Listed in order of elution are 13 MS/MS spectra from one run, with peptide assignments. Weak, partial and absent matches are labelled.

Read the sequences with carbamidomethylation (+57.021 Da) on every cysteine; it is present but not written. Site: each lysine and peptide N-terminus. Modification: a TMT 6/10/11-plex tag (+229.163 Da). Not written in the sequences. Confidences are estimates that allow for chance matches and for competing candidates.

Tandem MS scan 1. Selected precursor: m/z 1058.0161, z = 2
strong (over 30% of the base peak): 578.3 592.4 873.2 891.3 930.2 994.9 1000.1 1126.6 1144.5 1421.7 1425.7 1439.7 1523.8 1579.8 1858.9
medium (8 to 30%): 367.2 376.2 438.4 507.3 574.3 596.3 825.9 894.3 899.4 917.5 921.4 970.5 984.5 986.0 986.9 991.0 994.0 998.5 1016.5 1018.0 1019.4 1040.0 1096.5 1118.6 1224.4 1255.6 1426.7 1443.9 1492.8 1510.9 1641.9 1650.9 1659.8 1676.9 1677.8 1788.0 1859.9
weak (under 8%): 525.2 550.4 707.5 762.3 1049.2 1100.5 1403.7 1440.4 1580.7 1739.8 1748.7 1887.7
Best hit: HASAPS(+79.97)HVQPSDSEK, high, 95%
Fragment assignments:
376.2  y1 +K
592.4  y3 +SE
707.5  y4 +D
891.3  y6 +PS
1019.4  y7 +Q
1118.6  y8 +V
1255.6  y9 +H
1748.7  y14
367.2  b1 +H
438.4  b2 +A
525.2  b3 +S
596.3  b4 +A
1096.5  b8
1224.4  b9 +Q
1523.8  b12 +PSD
1739.8  b14 +SE
574.3  y3-H2O
1100.5  y8-H2O
1421.7  y11-H3PO4
1492.8  y12-H3PO4
1579.8  y13-H3PO4
1659.8  y13-H2O
1650.9  y14-H3PO4
825.9  y14-H3PO4²⁺
507.3  b3-H2O
578.3  b4-H2O
762.3  b6-H3PO4
899.4  b7-H3PO4
998.5  b8-H3PO4
1126.6  b9-H3PO4
1425.7  b12-H3PO4
1641.9  b14-H3PO4
1049.2  precursor-H2O²⁺
1426.7  b12-H3PO4 M+1
1580.7  y13-H3PO4 M+1

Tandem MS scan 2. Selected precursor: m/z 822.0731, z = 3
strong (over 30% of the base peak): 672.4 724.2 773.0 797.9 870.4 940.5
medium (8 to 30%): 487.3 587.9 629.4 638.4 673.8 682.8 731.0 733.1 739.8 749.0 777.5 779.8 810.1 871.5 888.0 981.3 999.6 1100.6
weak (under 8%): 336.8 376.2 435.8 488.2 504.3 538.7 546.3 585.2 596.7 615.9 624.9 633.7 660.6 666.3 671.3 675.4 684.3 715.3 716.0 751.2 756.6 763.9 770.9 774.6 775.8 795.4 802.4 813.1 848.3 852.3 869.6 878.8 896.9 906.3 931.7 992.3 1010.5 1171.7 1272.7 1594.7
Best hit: SST(+79.97)PSHGQTTATEPTPAQK, low, 55% / SS(+79.97)TPSHGQTTATEPTPAQK, very low, 30% / S(+79.97)STPSHGQTTATEPTPAQK, very low, 15%
The peaks do not settle the modification site.
Fragment assignments, assuming the first:
504.3  y2 +QK
672.4  y4 +PA
336.8  y4²⁺
870.4  y6 +PT
435.8  y6²⁺
999.6  y7 +E
1100.6  y8 +T
1171.7  y9 +A
1272.7  y10 +T
779.8  y13²⁺ +GQT
940.5  y16²⁺ +PSH
585.2  b3 +SST(+79.97)
906.3  b6 +PSH
546.3  b8²⁺ +GQ
596.7  b9²⁺ +T
682.8  b11²⁺ +TA
733.1  b12²⁺ +T
1594.7  b13 +E
797.9  b13²⁺
981.3  b17²⁺
770.9  y13-H2O²⁺
671.3  b5-H3PO4
587.9  b9-H2O²⁺
638.4  b10-H2O²⁺
633.7  b11-H3PO4²⁺
673.8  b11-H2O²⁺
684.3  b12-H3PO4²⁺
724.2  b12-H2O²⁺
749.0  b13-H3PO4²⁺
888.0  b15-H2O²⁺
487.3  b3-H3PO4 or y2-NH3
871.5  y6 M+1

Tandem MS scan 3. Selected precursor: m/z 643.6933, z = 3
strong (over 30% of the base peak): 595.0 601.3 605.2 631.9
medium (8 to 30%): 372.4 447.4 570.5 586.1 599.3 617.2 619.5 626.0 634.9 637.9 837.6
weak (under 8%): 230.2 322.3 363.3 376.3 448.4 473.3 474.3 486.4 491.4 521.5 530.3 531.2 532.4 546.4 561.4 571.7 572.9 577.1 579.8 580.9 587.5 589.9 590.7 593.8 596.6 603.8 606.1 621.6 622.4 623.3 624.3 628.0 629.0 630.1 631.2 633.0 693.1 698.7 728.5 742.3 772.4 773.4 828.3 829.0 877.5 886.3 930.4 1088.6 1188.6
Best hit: KSS(+79.97)GTGTEPVAK, low, 55% / KS(+79.97)SGTGTEPVAK, very low, 25% / KSSGT(+79.97)GTEPVAK, very low, 10% / KSSGTGT(+79.97)EPVAK, very low, 5%
The peaks do not settle the modification site.
Fragment assignments, assuming the first:
376.3  y1 +K
447.4  y2 +A
546.4  y3 +V
322.3  y4²⁺ +P
772.4  y5 +E
1088.6  y9
587.5  b1 +K
619.5  y10-H2O²⁺
372.4  b3-H3PO4²⁺
530.3  b7-H3PO4²⁺
570.5  b7-H2O²⁺
1188.6  b8-H3PO4
595.0  b8-H3PO4²⁺
634.9  b8-H2O²⁺
693.1  b10-H3PO4²⁺
637.9  precursor-H2O³⁺
448.4  y2 M+1
773.4  y5 M+1

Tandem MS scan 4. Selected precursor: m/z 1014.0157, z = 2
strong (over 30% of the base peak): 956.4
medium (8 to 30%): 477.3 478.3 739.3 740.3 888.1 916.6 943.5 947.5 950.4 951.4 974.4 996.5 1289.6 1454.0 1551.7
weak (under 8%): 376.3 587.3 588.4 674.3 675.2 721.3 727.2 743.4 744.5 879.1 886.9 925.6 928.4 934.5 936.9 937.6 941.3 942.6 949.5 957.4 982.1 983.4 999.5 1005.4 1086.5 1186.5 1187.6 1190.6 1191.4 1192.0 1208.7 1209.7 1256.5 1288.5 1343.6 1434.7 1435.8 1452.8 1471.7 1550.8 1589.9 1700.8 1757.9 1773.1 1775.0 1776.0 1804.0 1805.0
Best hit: KSS(+79.97)TSGSDFDTK, moderate, 75% / KS(+79.97)STSGSDFDTK, very low, 10% / KSST(+79.97)SGSDFDTK, very low, 5%
The peaks do not settle the modification site.
Fragment assignments, assuming the first:
376.3  y1 +K
477.3  y2 +T
739.3  y4 +FD
941.3  y6 +SD
1186.5  y9 +TSG
587.3  b1 +K
674.3  b2 +S
942.6  b4 +S(+79.97)T
1086.5  b6 +SG
1288.5  b8 +SD
1435.8  b9 +F
1550.8  b10 +D
743.4  b3-H3PO4
925.6  b4-NH3
1190.6  b8-H3PO4
1452.8  b10-H3PO4
478.3  y2 M+1
675.2  b2 M+1
740.3  y4 M+1

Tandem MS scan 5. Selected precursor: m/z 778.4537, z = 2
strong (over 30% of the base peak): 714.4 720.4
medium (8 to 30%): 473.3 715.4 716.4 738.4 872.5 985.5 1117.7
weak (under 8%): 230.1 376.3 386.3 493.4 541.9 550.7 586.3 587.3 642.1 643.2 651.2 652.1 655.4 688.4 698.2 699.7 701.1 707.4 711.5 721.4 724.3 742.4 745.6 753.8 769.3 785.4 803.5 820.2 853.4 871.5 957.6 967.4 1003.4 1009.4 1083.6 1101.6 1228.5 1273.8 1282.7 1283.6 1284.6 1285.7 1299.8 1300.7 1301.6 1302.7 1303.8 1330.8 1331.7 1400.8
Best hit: KESS(+79.97)LPK, very high, 98%
Fragment assignments:
376.3  y1 +K
473.3  y2 +P
586.3  y3 +L
587.3  b1 +K
716.4  b2 +E
803.5  b3 +S
1083.6  b5 +S(+79.97)L
655.4  y4-H3PO4
742.4  y5-H3PO4
871.5  y6-H3PO4
872.5  b4-H3PO4
985.5  b5-H3PO4

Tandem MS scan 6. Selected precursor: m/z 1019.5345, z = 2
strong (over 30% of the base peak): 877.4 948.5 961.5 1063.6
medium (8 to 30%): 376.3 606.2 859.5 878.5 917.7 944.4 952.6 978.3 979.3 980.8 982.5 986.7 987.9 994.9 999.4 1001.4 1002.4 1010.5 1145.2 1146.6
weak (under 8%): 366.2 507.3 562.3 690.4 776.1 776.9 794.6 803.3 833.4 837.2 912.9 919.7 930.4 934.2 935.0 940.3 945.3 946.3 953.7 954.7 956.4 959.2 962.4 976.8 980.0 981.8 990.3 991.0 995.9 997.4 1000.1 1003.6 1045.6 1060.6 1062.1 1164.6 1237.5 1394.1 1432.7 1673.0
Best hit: YNVSTT(+79.97)PYLQSVK, moderate, 70% / YNVS(+79.97)TTPYLQSVK, very low, 15% / YNVST(+79.97)TPYLQSVK, very low, 10%
The peaks do not settle the modification site.
Fragment assignments, assuming the first:
376.3  y1 +K
562.3  y3 +SV
690.4  y4 +Q
803.3  y5 +L
1063.6  y7 +PY
1432.7  y10 +STT(+79.97)
507.3  b2 +YN
606.2  b3 +V
794.6  b5 +ST
948.5  y6-H2O
1045.6  y7-H2O
1146.6  y8-H3PO4
877.4  b6-H3PO4
1010.5  precursor-H2O²⁺
878.5  b6-H3PO4 M+1

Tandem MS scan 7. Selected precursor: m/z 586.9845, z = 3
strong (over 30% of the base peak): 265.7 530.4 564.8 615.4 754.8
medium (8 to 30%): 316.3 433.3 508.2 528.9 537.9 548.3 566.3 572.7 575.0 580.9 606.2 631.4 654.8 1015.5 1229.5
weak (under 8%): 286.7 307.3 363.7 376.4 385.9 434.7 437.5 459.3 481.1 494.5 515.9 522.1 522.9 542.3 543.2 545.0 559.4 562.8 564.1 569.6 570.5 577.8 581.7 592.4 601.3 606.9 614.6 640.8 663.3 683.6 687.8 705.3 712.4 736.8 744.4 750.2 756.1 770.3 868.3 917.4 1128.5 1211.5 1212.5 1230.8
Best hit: TIS(+79.97)QEFLTPGK, moderate, 70% / T(+79.97)ISQEFLTPGK, very low, 25%
The peaks do not settle the modification site.
Fragment assignments, assuming the first:
376.4  y1 +K
433.3  y2 +G
530.4  y3 +P
265.7  y3²⁺
631.4  y4 +T
316.3  y4²⁺
744.4  y5 +L
575.0  y8²⁺ +QEF
868.3  b5
434.7  b5²⁺
1015.5  b6 +F
508.2  b6²⁺
1128.5  b7 +L
564.8  b7²⁺
1229.5  b8 +T
615.4  b8²⁺
363.7  y5-H2O²⁺
770.3  b5-H3PO4
917.4  b6-H3PO4
459.3  b6-H3PO4²⁺
515.9  b7-H3PO4²⁺
1211.5  b8-H2O
606.2  b8-H2O²⁺
654.8  b9-H2O²⁺
580.9  precursor-H2O³⁺

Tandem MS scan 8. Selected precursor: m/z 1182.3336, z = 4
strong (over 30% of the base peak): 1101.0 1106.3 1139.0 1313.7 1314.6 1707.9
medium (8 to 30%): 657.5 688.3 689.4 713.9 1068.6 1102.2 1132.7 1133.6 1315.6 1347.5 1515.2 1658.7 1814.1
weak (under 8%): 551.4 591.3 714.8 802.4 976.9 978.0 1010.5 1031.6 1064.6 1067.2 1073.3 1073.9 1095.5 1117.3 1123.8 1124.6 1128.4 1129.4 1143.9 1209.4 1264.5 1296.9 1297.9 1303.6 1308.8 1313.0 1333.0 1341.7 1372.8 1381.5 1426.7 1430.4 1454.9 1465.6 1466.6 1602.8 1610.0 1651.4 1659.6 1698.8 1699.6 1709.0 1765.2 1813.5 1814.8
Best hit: KYTLENKEEGS(+79.97)LSDT(+79.97)EADAVSGQLPDPTTNPSAGK, very low, 20% / KYTLENKEEGS(+79.97)LS(+79.97)DTEADAVSGQLPDPTTNPSAGK, very low, 15% / KYT(+79.97)LENKEEGSLSDT(+79.97)EADAVSGQLPDPTTNPSAGK, very low, 10% / KYTLENKEEGS(+79.97)LSDTEADAVS(+79.97)GQLPDPTTNPSAGK, very low, 10%
The peaks do not settle the modification site.
Fragment assignments, assuming the first:
591.3  y4
688.3  y5 +P
802.4  y6 +N
551.4  y9²⁺ +PTT
1313.7  y11 +PD
657.5  y11²⁺
1426.7  y12 +L
713.9  y12²⁺
1515.2  b20²⁺
1101.0  b23³⁺ +SGQ
1139.0  b24³⁺ +L
1347.5  b30³⁺
1031.6  b12-H3PO4²⁺
1132.7  b14-H3PO4²⁺
1068.6  b23-H3PO4³⁺
1658.7  b24-H3PO4²⁺
1106.3  b24-H3PO4³⁺
689.4  y5 M+1
1314.6  y11 M+1

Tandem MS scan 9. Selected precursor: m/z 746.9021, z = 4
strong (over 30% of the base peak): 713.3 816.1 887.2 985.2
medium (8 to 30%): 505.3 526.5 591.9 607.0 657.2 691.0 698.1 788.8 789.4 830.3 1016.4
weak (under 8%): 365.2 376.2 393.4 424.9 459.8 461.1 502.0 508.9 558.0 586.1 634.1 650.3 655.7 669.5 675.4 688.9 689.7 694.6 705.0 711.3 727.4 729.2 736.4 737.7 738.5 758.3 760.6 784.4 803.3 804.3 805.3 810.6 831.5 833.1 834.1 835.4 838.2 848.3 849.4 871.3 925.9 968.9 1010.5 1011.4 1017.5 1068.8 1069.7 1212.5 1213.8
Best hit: AAPT(+79.97)PTPAPVPVPVPLPAPAPAPHGEAR, high, 85%
Fragment assignments:
691.0  y14²⁺
788.8  y16²⁺ +PV
526.5  y16³⁺
887.2  y18²⁺ +PV
591.9  y18³⁺
985.2  y20²⁺ +PV
657.2  y20³⁺
713.3  y22³⁺ +PA
650.3  b4
848.3  b6 +PT
1016.4  b8 +PA
1212.5  b10 +PV
607.0  b10²⁺
830.3  b6-H2O
831.5  b6-H2O M+1
849.4  b6 M+1
1017.5  b8 M+1

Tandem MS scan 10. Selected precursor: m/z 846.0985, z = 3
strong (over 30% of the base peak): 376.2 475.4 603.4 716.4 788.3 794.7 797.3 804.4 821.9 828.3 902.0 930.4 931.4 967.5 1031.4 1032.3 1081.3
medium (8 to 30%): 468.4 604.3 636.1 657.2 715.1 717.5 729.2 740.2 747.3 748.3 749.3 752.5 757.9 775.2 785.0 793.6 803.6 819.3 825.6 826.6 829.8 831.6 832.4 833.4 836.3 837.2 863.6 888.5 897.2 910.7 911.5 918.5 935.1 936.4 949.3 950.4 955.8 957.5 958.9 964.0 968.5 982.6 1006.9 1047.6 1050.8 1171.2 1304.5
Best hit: HSLSPVPWEEDS(+79.97)FLQVK, low, 45% / HSLS(+79.97)PVPWEEDSFLQVK, low, 40% / HS(+79.97)LSPVPWEEDSFLQVK, very low, 10%
The peaks do not settle the modification site.
Fragment assignments, assuming the first:
376.2  y1 +K
475.4  y2 +V
603.4  y3 +Q
716.4  y4 +L
863.6  y5 +F
837.2  b12²⁺
967.5  b14²⁺ +FL
1031.4  b15²⁺ +Q
1081.3  b16²⁺ +V
1047.6  y7-H3PO4
936.4  y14-H3PO4²⁺
832.4  b6-H2O
788.3  b12-H3PO4²⁺
828.3  b12-H2O²⁺
902.0  b13-H2O²⁺
918.5  b14-H3PO4²⁺
982.6  b15-H3PO4²⁺
1032.3  b16-H3PO4²⁺
604.3  y3 M+1
717.5  y4 M+1
833.4  b6-H2O M+1

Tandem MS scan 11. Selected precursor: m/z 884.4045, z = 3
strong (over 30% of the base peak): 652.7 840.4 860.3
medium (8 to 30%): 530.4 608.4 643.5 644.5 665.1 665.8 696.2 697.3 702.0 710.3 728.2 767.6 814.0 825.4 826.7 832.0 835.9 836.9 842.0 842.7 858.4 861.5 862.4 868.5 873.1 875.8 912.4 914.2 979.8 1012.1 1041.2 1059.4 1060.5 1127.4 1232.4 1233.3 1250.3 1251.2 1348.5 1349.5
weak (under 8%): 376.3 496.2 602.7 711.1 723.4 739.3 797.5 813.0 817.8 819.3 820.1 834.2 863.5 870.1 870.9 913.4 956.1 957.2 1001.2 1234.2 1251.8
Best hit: MLNS(+79.97)SFEDDPFFSESILAHR, low, 60% / MLNSS(+79.97)FEDDPFFSESILAHR, low, 40%
The peaks do not settle the modification site.
Fragment assignments, assuming the first:
496.2  y4
696.2  y6 +SI
825.4  y7 +E
912.4  y8 +S
1059.4  y9 +F
530.4  y9²⁺
652.7  y11²⁺ +PF
710.3  y12²⁺ +D
767.6  y13²⁺ +D
832.0  y14²⁺ +E
1233.3  b8
1348.5  b9 +D
723.4  b10²⁺ +P
914.2  b13²⁺ +FFS
1250.3  b9-H3PO4
913.4  y8 M+1
1234.2  b8 M+1

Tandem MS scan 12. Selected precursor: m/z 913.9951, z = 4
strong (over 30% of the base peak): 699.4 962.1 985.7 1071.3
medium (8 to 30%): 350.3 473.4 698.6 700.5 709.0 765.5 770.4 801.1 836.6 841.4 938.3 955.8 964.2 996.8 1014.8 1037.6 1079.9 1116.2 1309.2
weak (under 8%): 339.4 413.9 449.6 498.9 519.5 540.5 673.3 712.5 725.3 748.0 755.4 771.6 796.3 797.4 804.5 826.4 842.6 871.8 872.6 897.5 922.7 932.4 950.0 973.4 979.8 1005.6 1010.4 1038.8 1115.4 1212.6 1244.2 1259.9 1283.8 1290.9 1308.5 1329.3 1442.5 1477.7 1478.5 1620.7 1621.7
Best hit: AVAAAAAAAVT(+79.97)PAAIAAATTTLAQEEPVAAPEPK, high, 90%
Fragment assignments:
473.4  y2 +PK
699.4  y4 +PE
350.3  y4²⁺
770.4  y5 +A
841.4  y6 +A
1037.6  y8 +PV
712.5  y11²⁺ +QEE
748.0  y12²⁺ +A
804.5  y13²⁺ +L
1329.3  y24²⁺
755.4  b7
826.4  b8 +A
897.5  b9 +A
709.0  b14²⁺
765.5  b15²⁺ +I
801.1  b16²⁺ +A
836.6  b17²⁺ +A
1079.9  b22²⁺
1244.2  b25²⁺ +AQE
964.2  b20-H2O²⁺
1014.8  b21-H2O²⁺
1071.3  b22-H2O²⁺
1259.9  b26-H3PO4²⁺
700.5  y4 M+1
771.6  y5 M+1

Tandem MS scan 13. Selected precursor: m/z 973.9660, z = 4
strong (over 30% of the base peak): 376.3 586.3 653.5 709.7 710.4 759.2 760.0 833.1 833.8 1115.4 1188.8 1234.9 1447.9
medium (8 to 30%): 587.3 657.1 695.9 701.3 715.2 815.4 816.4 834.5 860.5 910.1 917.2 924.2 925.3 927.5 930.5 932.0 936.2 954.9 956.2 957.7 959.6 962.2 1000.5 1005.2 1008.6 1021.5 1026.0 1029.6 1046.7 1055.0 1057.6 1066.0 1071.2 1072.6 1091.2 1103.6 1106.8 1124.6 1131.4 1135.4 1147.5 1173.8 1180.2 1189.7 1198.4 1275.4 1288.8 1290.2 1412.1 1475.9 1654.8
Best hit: MYHDDDLADLVFPSSATADTS(+79.97)IFAGQNDPLK, moderate, 75% / MYHDDDLADLVFPSSATADT(+79.97)SIFAGQNDPLK, very low, 10% / MYHDDDLADLVFPSS(+79.97)ATADTSIFAGQNDPLK, very low, 5%
The peaks do not settle the modification site.
Fragment assignments, assuming the first:
376.3  y1 +K
586.3  y3 +PL
701.3  y4 +D
815.4  y5 +N
1000.5  y7 +GQ
1115.4  y19²⁺
1188.8  y20²⁺ +F
653.5  b9²⁺
709.7  b10²⁺ +L
759.2  b11²⁺ +V
833.1  b12²⁺ +F
1055.0  b17²⁺
1147.5  b19²⁺ +AD
1198.4  b20²⁺ +T
1412.1  b23²⁺ +S(+79.97)IF
1475.9  b25²⁺ +AG
930.5  y16-H3PO4²⁺
1066.0  y19-H3PO4²⁺
959.6  b15-H2O²⁺
587.3  y3 M+1

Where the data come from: Organism of origin: Homo sapiens. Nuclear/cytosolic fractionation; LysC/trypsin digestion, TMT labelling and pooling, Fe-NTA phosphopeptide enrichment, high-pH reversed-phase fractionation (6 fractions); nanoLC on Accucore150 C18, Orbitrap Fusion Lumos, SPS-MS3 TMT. Conditions of this sample: strain: HEK293T; material: cells; extract: phosphopeptide enrichment (Fe-NTA); fraction: 6. Protease: trypsin. Acquired on Orbitrap Fusion Lumos with CID. Fragments were measured at unit resolution, so match them within 0.5 m/z.